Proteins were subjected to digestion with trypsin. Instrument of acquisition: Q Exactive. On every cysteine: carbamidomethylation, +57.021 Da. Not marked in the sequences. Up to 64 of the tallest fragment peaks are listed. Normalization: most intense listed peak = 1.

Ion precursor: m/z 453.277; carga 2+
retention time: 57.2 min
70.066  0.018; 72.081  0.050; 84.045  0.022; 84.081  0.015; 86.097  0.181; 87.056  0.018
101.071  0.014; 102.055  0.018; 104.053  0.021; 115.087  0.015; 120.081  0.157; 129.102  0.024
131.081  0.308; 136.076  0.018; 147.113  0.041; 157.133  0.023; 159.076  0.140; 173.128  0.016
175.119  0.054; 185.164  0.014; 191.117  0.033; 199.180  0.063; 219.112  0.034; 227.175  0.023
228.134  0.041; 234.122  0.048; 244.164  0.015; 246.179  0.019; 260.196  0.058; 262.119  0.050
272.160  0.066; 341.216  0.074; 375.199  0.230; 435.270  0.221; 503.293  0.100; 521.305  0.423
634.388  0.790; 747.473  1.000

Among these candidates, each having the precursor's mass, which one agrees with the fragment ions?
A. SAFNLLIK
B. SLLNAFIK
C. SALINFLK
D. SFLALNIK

C, which is SALINFLK. The matched b and y ions number 4 for A, 2 for B, 7 for C and 3 for D.

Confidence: 99%
Annotated peaks: y(1) = 147.113, y(2) = 260.196, y(4) = 521.305, y(5) = 634.388, y(6) = 747.473, b(2) = 159.076, b(3) = 272.160, y(1)-H2O = 129.102, y(4)-H2O = 503.293, a(2) = 131.081, a(3) = 244.164, internal LI-CO = 199.180, internal LI = 227.175, internal IN = 228.134, internal NF-CO = 234.122, internal NF = 262.119, internal LIN = 341.216, internal INF = 375.199, K-NH3 immonium = 84.081, L/I immonium = 86.097, N immonium = 87.056, F immonium = 120.081